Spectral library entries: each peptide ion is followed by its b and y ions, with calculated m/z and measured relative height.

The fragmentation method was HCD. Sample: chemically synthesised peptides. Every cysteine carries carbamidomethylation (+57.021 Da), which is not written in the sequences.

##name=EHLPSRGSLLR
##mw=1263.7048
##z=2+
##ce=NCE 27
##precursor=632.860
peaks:
[175.1190]=26.00 <y1+>
[267.1088]=16.00 <b2+>
[380.1928]=18.01 <b3+>
[443.2669]=8.00 <y8++>
[499.8089]=6.00 <y9++>
[545.3406]=3.00 <y5+>
[545.8038]=2.00 <b10++>
[568.3384]=100.00 <y10++>
[720.3787]=1.00 <b6+>
[885.5265]=5.00 <y8+>
[977.5163]=2.00 <b9+>
[1090.6003]=17.00 <b10+>
//

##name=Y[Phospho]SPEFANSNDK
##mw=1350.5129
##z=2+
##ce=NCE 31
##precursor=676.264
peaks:
[147.1128]=4.00 <y1+>
[262.1397]=3.00 <y2+>
[331.0690]=5.00 <b2+>
[376.1827]=3.00 <y3+>
[428.1217]=1.00 <b3+>
[463.2147]=9.00 <y4+>
[511.2329]=100.00 <y9++>
[554.7489]=5.00 <y10++>
[557.1643]=5.00 <b4+>
[577.2576]=14.00 <y5+>
[648.2947]=29.00 <y6+>
[704.2327]=1.00 <b5+>
[795.3632]=60.01 <y7+>
[924.4058]=22.00 <y8+>
[1021.4585]=28.00 <y9+>
[1108.4906]=1.00 <y10+>
//

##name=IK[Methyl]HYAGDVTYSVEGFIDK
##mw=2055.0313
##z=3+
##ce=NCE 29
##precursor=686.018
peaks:
[147.1128]=5.00 <y1+>
[256.2020]=6.00 <b2+>
[262.1397]=17.00 <y2+>
[278.6657]=2.00 <b4++>
[314.1843]=2.00 <b5++>
[342.6950]=1.00 <b6++>
[375.2238]=11.00 <y3+>
[393.2609]=2.00 <b3+>
[400.2085]=77.98 <b7++>
[404.2160]=2.00 <y7++>
[449.7427]=32.01 <b8++>
[500.2665]=41.99 <b9++>
[522.2922]=3.00 <y4+>
[529.2637]=9.00 <y9++>
[556.3242]=6.00 <b4+>
[579.3137]=39.99 <y5+>
[581.7982]=18.99 <b10++>
[625.3142]=21.00 <b11++>
[627.3613]=5.00 <b5+>
[674.8484]=2.00 <b12++>
[684.3828]=3.00 <b6+>
[708.3563]=62.99 <y6+>
[739.3698]=5.00 <b13++>
[767.8804]=5.00 <b14++>
[799.4097]=37.01 <b7+>
[807.4247]=45.00 <y7+>
[841.4147]=2.00 <b15++>
[894.4567]=100.00 <y8+>
[898.4781]=30.00 <b8+>
[900.9256]=2.00 <y16++>
[999.5258]=27.00 <b9+>
[1057.5200]=49.00 <y9+>
[1158.5677]=24.00 <y10+>
[1162.5891]=6.00 <b10+>
[1249.6212]=3.00 <b11+>
//

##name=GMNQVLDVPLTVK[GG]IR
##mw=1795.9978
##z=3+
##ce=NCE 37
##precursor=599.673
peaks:
[175.1190]=14.00 <y1+>
[189.0692]=7.00 <b2+>
[288.2030]=12.00 <y2+>
[303.1122]=6.00 <b3+>
[315.2083]=3.00 <y4++>
[431.1707]=6.00 <b4+>
[470.8005]=21.00 <y7++>
[520.3348]=2.00 <y8++>
[530.2391]=7.00 <b5+>
[530.3409]=31.01 <y3+>
[629.4093]=32.01 <y4+>
[730.4570]=100.00 <y5+>
[758.3502]=6.00 <b7+>
[843.5411]=37.01 <y6+>
[857.4186]=4.00 <b8+>
[940.5938]=93.99 <y7+>
[1039.6622]=9.00 <y8+>
[1154.6892]=12.00 <y9+>
[1267.7732]=7.00 <y10+>
[1366.8417]=2.00 <y11+>
//

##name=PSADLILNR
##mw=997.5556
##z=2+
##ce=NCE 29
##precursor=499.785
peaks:
[175.1190]=9.00 <y1+>
[185.0921]=26.00 <b2+>
[256.1292]=7.00 <b3+>
[289.1619]=5.00 <y2+>
[371.1561]=22.00 <b4+>
[372.2242]=3.00 <y6++>
[402.2459]=21.00 <y3+>
[484.2402]=7.00 <b5+>
[515.3300]=20.00 <y4+>
[597.3243]=4.00 <b6+>
[628.4141]=34.01 <y5+>
[743.4410]=29.00 <y6+>
[814.4781]=62.01 <y7+>
[901.5101]=100.00 <y8+>
//

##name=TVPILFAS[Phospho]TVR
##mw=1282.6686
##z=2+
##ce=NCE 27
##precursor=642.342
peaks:
[175.1190]=2.00 <y1+>
[201.1234]=8.00 <b2+>
[298.1761]=1.00 <b3+>
[375.2350]=1.00 <y3+>
[411.2602]=1.00 <b4+>
[437.2151]=1.00 <y7++>
[542.2836]=100.00 <y9++>
[613.2705]=3.00 <y5+>
[760.3389]=13.00 <y6+>
[873.4230]=25.00 <y7+>
[1083.5598]=20.00 <y9+>
//

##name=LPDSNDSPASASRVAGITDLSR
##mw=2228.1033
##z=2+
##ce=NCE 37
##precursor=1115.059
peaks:
[175.1190]=34.01 <y1+>
[262.1510]=7.00 <y2+>
[326.1711]=5.00 <b3+>
[375.2350]=83.01 <y3+>
[490.2620]=5.00 <y4+>
[591.3097]=6.00 <y5+>
[750.9101]=14.00 <y15++>
[761.4152]=13.00 <y7+>
[794.4261]=100.00 <y16++>
[832.4523]=12.00 <y8+>
[931.5208]=11.00 <y9+>
[952.4771]=45.00 <y19++>
[1009.9905]=13.00 <y20++>
[1854.8828]=7.00 <b19+>
//